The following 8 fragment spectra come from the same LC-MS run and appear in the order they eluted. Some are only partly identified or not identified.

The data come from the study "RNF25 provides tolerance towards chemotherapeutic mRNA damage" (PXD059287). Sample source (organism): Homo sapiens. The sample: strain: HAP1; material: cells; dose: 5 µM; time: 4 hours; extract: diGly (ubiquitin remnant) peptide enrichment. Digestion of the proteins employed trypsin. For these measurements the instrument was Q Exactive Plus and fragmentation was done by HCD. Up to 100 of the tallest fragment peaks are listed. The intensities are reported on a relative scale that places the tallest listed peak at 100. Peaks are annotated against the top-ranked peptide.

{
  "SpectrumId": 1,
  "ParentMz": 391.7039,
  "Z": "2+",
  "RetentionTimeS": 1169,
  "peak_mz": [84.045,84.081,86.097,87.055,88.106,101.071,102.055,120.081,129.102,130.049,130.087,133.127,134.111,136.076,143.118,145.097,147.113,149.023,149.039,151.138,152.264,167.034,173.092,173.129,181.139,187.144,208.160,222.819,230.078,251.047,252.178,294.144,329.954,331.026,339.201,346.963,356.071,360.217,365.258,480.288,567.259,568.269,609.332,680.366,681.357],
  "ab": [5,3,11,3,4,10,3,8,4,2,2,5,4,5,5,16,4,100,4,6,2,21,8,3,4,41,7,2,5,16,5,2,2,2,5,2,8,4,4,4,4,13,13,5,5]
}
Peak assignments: 187.144 -> a2, 568.269 -> y5, 86.097 -> imm(L/I), 208.160 -> y2, 151.138 -> y1, 339.201 -> y3, 133.127 -> y1-H2O, 681.357 -> y6, 134.111 -> y1-NH3, 87.055 -> imm(N)
Candidate: TIDNMGK(+4.03), 90%

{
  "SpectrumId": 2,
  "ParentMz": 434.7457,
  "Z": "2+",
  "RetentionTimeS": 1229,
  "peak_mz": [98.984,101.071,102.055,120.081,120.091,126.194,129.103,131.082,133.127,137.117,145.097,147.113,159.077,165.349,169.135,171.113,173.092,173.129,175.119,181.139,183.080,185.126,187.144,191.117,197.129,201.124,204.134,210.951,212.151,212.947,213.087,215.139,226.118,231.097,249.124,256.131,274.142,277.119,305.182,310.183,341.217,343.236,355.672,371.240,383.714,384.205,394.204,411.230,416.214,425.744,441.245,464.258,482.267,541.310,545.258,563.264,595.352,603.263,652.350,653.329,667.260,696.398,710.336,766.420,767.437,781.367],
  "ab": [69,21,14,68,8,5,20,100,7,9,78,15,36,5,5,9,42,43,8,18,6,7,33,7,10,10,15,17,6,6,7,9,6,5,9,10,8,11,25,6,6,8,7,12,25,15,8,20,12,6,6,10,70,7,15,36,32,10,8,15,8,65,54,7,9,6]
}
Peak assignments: 145.097 -> a2, 482.267 -> y4, 696.398 -> y6, 173.092 -> b2, 595.352 -> y5, 411.230 -> y3, 181.139 -> y1, 102.055 -> imm(E), 256.131 -> b3-H2O, 464.258 -> y4-H2O, 767.437 -> y7, 274.142 -> b3, 394.204 -> y3-NH3, 310.183 -> y2, 425.744 -> parent-H2O++
Candidate: TATIATER(+6.02), 99%

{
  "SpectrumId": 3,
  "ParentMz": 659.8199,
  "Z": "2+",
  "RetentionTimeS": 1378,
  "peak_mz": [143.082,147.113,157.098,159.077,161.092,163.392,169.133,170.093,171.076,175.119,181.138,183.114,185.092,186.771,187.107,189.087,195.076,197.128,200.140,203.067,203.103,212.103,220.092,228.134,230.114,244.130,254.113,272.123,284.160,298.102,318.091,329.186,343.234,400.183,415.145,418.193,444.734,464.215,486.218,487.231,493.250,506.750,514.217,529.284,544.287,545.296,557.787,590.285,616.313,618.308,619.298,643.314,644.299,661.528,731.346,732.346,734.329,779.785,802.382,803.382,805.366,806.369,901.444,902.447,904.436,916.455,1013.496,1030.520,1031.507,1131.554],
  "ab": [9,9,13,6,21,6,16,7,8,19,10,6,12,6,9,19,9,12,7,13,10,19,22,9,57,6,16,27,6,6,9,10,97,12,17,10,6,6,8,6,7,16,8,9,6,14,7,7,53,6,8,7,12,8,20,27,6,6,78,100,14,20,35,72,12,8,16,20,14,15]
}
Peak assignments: 802.382 -> y7, 616.313 -> y5, 901.444 -> y8, 272.123 -> b3-H2O, 161.092 -> a2, 731.346 -> y6, 189.087 -> b2, 506.750 -> y9-NH3++, 400.183 -> b4-H2O, 418.193 -> b4, 181.138 -> y1, 529.284 -> y4, 171.076 -> b2-H2O
Candidate: STTQVADSGYQR(+6.02), 99%

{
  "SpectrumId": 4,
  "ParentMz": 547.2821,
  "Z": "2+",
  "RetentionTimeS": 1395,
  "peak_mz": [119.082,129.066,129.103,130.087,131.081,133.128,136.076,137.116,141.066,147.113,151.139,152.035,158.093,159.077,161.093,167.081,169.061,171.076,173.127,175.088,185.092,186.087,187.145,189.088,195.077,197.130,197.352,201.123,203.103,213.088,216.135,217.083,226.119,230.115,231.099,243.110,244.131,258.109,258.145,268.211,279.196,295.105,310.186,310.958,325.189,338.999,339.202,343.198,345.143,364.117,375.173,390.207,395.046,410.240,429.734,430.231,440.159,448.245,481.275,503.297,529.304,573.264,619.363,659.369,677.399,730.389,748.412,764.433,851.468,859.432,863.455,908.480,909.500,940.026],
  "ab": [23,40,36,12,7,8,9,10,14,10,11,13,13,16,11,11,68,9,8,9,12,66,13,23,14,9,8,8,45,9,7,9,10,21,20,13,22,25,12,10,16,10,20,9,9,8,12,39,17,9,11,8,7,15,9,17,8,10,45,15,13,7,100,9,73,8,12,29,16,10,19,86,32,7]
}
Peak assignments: 908.480 -> y9, 677.399 -> y6, 169.061 -> b2-NH3, 186.087 -> b2, 481.275 -> y4, 764.433 -> y7, 279.196 -> y2, 851.468 -> y8, 410.240 -> y3, 158.093 -> a2, 243.110 -> b3, 339.202 -> y6++, 151.139 -> y1, 133.128 -> y1-H2O
Candidate: GQGSSPVAMQK(+4.03), 99%

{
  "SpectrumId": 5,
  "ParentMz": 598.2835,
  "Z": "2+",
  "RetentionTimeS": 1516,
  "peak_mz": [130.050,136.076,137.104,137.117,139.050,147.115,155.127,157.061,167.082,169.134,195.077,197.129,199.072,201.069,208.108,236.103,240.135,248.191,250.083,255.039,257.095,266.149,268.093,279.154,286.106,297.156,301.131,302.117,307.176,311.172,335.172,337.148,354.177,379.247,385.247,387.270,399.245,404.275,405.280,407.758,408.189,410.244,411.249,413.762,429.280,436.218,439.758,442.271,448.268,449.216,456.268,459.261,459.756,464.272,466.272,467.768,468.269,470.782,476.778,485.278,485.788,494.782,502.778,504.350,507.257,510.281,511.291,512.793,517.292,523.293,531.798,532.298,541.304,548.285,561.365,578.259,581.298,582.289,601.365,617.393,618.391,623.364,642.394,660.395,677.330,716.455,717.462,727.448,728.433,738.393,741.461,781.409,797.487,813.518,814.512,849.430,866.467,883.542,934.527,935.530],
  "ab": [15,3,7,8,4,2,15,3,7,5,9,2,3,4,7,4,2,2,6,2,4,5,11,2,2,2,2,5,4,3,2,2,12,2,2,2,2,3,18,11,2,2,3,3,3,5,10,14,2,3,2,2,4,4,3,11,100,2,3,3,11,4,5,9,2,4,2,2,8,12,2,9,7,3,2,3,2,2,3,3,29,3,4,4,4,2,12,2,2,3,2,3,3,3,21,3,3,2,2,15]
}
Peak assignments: 302.117 -> a2, 201.069 -> a1, 510.281 -> y5, 623.364 -> y6, 866.467 -> y8, 738.393 -> y7, 849.430 -> y8-NH3
Candidate: C[+125.0477]TQDLGNSTK[+4.0251], 40%

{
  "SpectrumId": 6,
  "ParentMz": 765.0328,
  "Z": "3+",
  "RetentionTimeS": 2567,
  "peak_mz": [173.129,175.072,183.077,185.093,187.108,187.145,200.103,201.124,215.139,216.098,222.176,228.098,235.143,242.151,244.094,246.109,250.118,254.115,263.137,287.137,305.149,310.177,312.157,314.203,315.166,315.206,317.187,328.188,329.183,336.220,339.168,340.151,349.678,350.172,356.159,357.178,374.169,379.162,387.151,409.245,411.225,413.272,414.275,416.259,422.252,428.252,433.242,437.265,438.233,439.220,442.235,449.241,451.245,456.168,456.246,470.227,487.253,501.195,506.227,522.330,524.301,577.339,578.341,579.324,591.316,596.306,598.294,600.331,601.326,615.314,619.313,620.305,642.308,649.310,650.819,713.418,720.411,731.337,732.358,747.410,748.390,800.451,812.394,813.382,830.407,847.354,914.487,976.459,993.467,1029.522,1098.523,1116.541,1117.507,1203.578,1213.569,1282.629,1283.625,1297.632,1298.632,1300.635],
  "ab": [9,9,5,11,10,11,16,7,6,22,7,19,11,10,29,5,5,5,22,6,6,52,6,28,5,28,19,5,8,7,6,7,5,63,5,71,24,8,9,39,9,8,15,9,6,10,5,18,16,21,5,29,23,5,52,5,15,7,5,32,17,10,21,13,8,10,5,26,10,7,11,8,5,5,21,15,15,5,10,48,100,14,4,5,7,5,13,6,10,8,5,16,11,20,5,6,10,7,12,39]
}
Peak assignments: 1300.635 -> y12, 449.241 -> y8-NH3++, 600.331 -> y5, 374.169 -> b4, 650.819 -> y12++, 1203.578 -> y11, 228.098 -> b3-H2O, 437.265 -> y4, 1116.541 -> y10, 713.418 -> y6, 487.253 -> b5, 800.451 -> y7, 914.487 -> y8, 1283.625 -> y12-NH3, 993.467 -> b9, 732.358 -> y13++, 387.151 -> internal-PSSD, 175.072 -> b2, 1029.522 -> y9, 379.162 -> internal-TNY, 615.314 -> b6, 501.195 -> internal-PSSDN, 222.176 -> y2, 830.407 -> b8, 336.220 -> y3, 287.137 -> internal-SAQ, 1282.629 -> y12-H2O, 356.159 -> b4-H2O, 598.294 -> b6-NH3, 642.308 -> y12-NH3++, 813.382 -> b8-NH3, 470.227 -> b5-NH3, 315.166 -> internal-NSL, 246.109 -> b3, 1098.523 -> y10-H2O, 812.394 -> b8-H2O
Candidate: SSAQLQTNYPSSDNSLYTNAK(+4.03), 99%

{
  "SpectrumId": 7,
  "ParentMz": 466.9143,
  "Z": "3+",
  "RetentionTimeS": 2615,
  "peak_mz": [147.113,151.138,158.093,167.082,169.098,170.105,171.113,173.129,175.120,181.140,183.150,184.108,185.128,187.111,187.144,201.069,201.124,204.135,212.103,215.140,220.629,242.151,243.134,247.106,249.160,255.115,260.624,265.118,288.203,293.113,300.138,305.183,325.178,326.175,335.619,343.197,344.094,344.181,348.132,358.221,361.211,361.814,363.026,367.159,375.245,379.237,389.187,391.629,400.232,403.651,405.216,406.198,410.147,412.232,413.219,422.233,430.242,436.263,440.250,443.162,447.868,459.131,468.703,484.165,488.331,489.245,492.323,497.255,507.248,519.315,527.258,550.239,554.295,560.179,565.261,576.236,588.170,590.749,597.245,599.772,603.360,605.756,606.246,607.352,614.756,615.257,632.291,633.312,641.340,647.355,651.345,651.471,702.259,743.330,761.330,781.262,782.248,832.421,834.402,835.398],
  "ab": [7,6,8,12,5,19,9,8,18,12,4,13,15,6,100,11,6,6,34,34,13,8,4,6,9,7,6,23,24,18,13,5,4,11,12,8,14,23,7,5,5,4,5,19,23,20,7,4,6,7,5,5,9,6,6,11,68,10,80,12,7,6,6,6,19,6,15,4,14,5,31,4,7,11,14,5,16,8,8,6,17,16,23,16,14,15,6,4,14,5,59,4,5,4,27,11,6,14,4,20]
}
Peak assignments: 187.144 -> a2, 440.250 -> y4, 651.345 -> y6, 215.140 -> b2, 344.181 -> b3, 185.128 -> y1, 507.248 -> b4, 220.629 -> y4++, 326.175 -> y6++, 422.233 -> y4-H2O, 343.197 -> y3, 554.295 -> y5, 406.198 -> internal-IEY, 405.216 -> internal-YLQ
Candidate: TIEYLQPNPASR(+10.01), 99%

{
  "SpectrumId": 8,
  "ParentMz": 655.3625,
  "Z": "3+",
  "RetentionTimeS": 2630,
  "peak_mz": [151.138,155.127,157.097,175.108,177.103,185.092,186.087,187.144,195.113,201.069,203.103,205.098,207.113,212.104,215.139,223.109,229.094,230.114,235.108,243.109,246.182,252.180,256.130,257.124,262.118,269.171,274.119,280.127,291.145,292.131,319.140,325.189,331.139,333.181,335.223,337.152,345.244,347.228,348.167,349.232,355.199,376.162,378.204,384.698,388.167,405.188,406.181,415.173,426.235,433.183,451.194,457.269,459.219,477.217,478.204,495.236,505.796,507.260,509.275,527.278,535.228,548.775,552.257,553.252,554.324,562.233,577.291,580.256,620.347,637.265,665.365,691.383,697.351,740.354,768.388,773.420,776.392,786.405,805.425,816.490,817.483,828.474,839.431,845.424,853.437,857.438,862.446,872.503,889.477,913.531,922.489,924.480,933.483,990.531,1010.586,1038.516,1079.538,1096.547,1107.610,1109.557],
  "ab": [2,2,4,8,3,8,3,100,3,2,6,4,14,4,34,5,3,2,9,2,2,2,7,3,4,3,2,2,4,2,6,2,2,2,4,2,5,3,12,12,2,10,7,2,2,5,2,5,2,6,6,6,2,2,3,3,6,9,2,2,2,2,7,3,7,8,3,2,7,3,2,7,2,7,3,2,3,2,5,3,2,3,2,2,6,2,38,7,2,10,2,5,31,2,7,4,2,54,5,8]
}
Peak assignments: 913.531 -> y9, 185.092 -> b2, 1010.586 -> y10, 554.324 -> y11++, 256.130 -> b3, 457.269 -> y9++, 505.796 -> y10++, 157.097 -> a2, 335.223 -> y3, 768.388 -> b9-H2O, 857.438 -> b10, 697.351 -> b8-H2O, 151.138 -> y1, 426.235 -> b5, 786.405 -> b9, 527.278 -> b6, 839.431 -> b10-H2O, 509.275 -> b6-H2O, 355.199 -> b4
Candidate: SPAVATSTAAPPPPSSPLPSK(+4.03), 90%